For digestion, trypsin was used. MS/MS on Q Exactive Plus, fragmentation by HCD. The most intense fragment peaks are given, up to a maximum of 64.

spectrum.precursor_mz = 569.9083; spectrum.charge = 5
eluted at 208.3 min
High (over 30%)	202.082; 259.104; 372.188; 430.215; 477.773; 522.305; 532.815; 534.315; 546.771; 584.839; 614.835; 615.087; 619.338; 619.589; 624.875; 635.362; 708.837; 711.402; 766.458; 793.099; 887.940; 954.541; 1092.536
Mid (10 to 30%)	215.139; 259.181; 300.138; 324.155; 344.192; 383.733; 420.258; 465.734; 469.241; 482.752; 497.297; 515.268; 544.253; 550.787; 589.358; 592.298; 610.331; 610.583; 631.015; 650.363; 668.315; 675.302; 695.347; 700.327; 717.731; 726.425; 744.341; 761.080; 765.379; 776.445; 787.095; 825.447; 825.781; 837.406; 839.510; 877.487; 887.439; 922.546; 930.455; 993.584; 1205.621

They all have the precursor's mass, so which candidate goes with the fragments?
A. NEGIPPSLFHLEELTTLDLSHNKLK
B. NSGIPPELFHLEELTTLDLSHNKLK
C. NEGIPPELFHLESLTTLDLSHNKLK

Option B. Looking at matched b and y ions, we get 15 for A, 20 for B and 8 for C.

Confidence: very strong, 99%
Assigned peaks: 202.08 is b2; 259.10 is b3; 324.16 is int. PPE; 344.19 is a4; 372.19 is b4; 420.26 is y7++; 469.24 is b5; 477.77 is y8++; 534.32 is y9++; 546.77 is b10++; 584.84 is y10++; 631.02 is y16+++; 635.36 is y11++; 717.73 is y18+++; 726.43 is y6; 793.10 is y20+++; 825.45 is y21+++; 825.78 is y21+++ iso1; 839.51 is y7; 877.49 is y15++; 954.54 is y8; 1092.54 is b10; 1205.62 is b11